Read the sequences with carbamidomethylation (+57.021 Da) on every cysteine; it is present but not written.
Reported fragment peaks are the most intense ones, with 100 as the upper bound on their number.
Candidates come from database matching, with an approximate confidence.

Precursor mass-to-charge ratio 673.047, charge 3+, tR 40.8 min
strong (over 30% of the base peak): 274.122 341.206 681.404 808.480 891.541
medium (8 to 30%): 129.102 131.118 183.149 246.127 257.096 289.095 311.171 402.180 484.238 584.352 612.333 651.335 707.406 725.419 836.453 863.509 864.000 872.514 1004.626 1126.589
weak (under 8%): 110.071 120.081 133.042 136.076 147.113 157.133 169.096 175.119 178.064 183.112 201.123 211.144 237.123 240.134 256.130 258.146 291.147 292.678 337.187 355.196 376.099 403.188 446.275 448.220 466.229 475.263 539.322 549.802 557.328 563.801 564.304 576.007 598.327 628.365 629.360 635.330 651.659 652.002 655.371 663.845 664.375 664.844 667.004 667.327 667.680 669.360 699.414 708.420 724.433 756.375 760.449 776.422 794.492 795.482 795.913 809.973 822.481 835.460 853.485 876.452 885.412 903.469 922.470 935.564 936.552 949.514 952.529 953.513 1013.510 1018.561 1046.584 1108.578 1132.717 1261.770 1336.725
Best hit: LCQPASVEKLPLPPAIQR (very high)
Modified residues: only the fixed ones; Formula: C90H153N25O25S; Calculated monoisotopic mass: 2016.1190 Da; Cleavages seen: 12 of 17; Observed mass: 2016.119 Da; Order taken from the database: P4-A5, S6-V7, P14-Q17
Ions assigned: y1 175.119, y5 584.352, y5++ 292.678, y6 681.404, y6++ 341.206, y7 794.492, y8 891.541, y8++ 446.275, y9 1004.626, y10 1132.717, y11 1261.770, y13++ 724.433, y15++ 808.480, y15+++ 539.322, y16++ 872.514, y17++ 952.529, b2 274.122, b3 402.180, b7 756.375, b8 885.412, b9 1013.510, b10 1126.589, b10++ 563.801, b11++ 612.333, b12 1336.725, y6-NH3 664.375, y16-H2O++ 863.509, y16-NH3++ 864.000, b10-H2O 1108.578, a2 246.127, PA internal 169.096, LP-CO internal 183.149, LP internal 211.144, EK-H2O internal 240.134, PAS internal 256.130, EK internal 258.146, CQ internal 289.095, PASV internal 355.196, PASVE internal 484.238, Imm-C(cam) 133.042, b10++ isotope 564.304

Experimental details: Sample conditions: run type: standard. Peptides were fragmented with HCD. Source: synthetic peptides.